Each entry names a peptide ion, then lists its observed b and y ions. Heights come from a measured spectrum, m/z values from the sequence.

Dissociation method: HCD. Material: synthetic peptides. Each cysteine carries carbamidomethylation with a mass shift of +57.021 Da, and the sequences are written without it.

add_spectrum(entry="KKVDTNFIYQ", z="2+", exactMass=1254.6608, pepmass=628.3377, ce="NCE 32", peak_mz=[147.076,310.140,946.536,833.452,1109.599,417.229,686.383,257.197,471.293,356.266,473.771,572.340,343.695,423.224,555.303], ab=[1.00,0.95,0.36,0.29,0.09,0.08,0.08,0.07,0.06,0.05,0.04,0.04,0.01,0.01,0.01], assignment=["y_1","y_2","b_8","b_7","b_9","b_7++","b_6","b_2","b_4","b_3","b_8++","b_5","b_6++","y_3","b_9++"])

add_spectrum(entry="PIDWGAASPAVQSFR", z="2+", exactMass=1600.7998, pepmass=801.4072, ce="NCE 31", peak_mz=[326.171,1090.564,804.436,962.505,1391.670,891.468,1276.643,1033.542,211.144,512.250,175.119,537.278,569.272,640.309,409.219,711.346,636.346,798.378,1504.754,322.187,707.383,402.722,446.238], ab=[1.00,0.85,0.65,0.56,0.55,0.52,0.40,0.33,0.28,0.11,0.10,0.10,0.10,0.08,0.07,0.06,0.05,0.05,0.04,0.03,0.03,0.02,0.02], assignment=["b_3","y_11","y_7","y_9","y_13","y_8","y_12","y_10","b_2","b_4","y_1","y_4","b_5","b_6","y_3","b_7","y_5","b_8","y_14","y_2","y_6","y_7++","y_8++"])

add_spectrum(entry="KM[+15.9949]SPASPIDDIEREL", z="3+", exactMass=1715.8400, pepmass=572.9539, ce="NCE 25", peak_mz=[889.426,618.292,550.285,546.288,358.176,774.399,793.380,659.372,529.745,531.260,417.246,828.428,1058.482,414.718,132.102,472.231,593.801,728.859,1002.510,445.217,586.287,330.190,363.170,309.649,943.455,1099.563,276.138,387.703,650.808,677.846], ab=[1.00,0.97,0.82,0.73,0.49,0.35,0.23,0.22,0.18,0.17,0.15,0.12,0.12,0.10,0.09,0.09,0.09,0.09,0.09,0.08,0.07,0.06,0.06,0.05,0.04,0.03,0.02,0.02,0.02,0.02], assignment=["y_7","b_6","y_9++","y_4","b_7++","y_6","b_14++","y_5","b_10++","b_5","y_3","b_8","b_10","b_8++","y_1","b_9++","y_10++","b_13++","y_8","y_7++","b_11++","y_5++","b_3","b_6++","b_9","y_9","b_2","y_6++","b_12++","y_12++"])

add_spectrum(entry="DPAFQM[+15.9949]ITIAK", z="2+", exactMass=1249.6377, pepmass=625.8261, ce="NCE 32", peak_mz=[284.124,213.087,967.528,820.460,218.150,432.282,568.313,692.401,1038.565,147.113,431.193,545.366,331.234,484.268,559.251,706.286,819.371,920.418,410.733], ab=[1.00,0.62,0.46,0.41,0.36,0.28,0.27,0.23,0.23,0.20,0.15,0.15,0.13,0.07,0.07,0.07,0.06,0.05,0.04], assignment=["b_3","b_2","y_8","y_7","y_2","y_4","y_10++","y_6","y_9","y_1","b_4","y_5","y_3","y_8++","b_5","b_6","b_7","b_8","y_7++"])

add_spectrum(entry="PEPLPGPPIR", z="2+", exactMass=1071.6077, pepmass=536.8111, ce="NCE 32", peak_mz=[636.383,846.520,227.103,318.695,324.155,423.763,437.239,539.330,175.119,482.309,749.467,375.237,591.314,488.285], ab=[1.00,0.94,0.56,0.54,0.11,0.09,0.08,0.06,0.05,0.05,0.05,0.03,0.03,0.01], assignment=["y_6","y_8","b_2","y_6++","b_3","y_8++","b_4","y_5","y_1","y_4","y_7","y_7++","b_6","y_9++"])

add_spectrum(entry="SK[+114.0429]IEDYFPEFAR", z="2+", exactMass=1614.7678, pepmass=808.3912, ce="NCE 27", peak_mz=[1286.605,1173.521,619.320,766.388,929.452,443.261,330.177,1044.479,997.463,850.394,175.119,572.304,764.875,246.156,393.224,687.331], ab=[1.00,0.96,0.72,0.41,0.38,0.36,0.35,0.35,0.31,0.12,0.10,0.10,0.07,0.06,0.06,0.06], assignment=["y_10","y_9","y_5","y_6","y_7","b_3","b_2","y_8","b_7","b_6","y_1","b_4","y_11++","y_2","y_3","b_5"])